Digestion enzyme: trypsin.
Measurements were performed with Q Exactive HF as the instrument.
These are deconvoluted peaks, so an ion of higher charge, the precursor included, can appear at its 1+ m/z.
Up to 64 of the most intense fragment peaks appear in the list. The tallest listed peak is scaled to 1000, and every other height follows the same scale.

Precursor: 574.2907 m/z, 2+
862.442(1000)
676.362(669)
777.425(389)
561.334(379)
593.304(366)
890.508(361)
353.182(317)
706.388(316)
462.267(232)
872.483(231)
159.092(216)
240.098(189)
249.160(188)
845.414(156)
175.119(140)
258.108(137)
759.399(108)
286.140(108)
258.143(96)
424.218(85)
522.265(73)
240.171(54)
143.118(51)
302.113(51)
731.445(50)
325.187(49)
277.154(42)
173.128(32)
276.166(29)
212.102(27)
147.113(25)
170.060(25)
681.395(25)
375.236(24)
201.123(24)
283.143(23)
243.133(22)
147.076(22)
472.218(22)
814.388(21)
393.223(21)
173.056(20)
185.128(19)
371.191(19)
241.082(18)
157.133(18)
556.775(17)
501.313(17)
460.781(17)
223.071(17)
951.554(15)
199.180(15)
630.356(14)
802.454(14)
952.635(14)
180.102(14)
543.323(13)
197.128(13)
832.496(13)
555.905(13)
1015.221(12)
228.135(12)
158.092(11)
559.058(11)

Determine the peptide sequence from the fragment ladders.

Neutral mass 1146.567 Da (precursor m/z 574.2907, 2+).

y-ion ladder, read starting at the C-terminus, from H2O plus a proton (19.018):
y1 175.119: +156.101 = R
y2 276.166: +101.047 = T
y3 375.236: +99.070 = V
y4 462.267: +87.031 = S
y5 561.334: +99.067 = V
y6 676.362: +115.028 = D
y7 862.442: +186.080 = W
From the last y ion up to MH+: 285.13 = tentatively E + R, or V + W, order unknown

Start at 1.007 (a proton) and follow the b series from the N-terminus:
b2 173.056: +172.049 = tentatively D + G, order unknown
b3 286.140: +113.084 = L/I
b4 472.218: +186.078 = W

Partial sequence: {172.049}LWDVSVTR. Mass does not tell L from I, so L stands for either.

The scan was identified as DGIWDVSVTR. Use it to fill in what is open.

DG accounts for the 172.049 gap (calc. 172.048).
The whole peptide comes to 1146.567 Da, against 1146.567 measured.

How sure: confident
Ion assignments:
m/z 158.09: y1-NH3
m/z 159.09: imm. W
m/z 173.06: b2
m/z 173.13: internal-VT-CO
m/z 175.12: y1
m/z 201.12: internal-VT
m/z 258.14: a3
m/z 276.17: y2
m/z 286.14: b3
m/z 302.11: internal-WD
m/z 375.24: y3
m/z 462.27: y4
m/z 472.22: b4
m/z 543.32: y5-H2O
m/z 561.33: y5
m/z 676.36: y6
m/z 845.41: y7-NH3
m/z 862.44: y7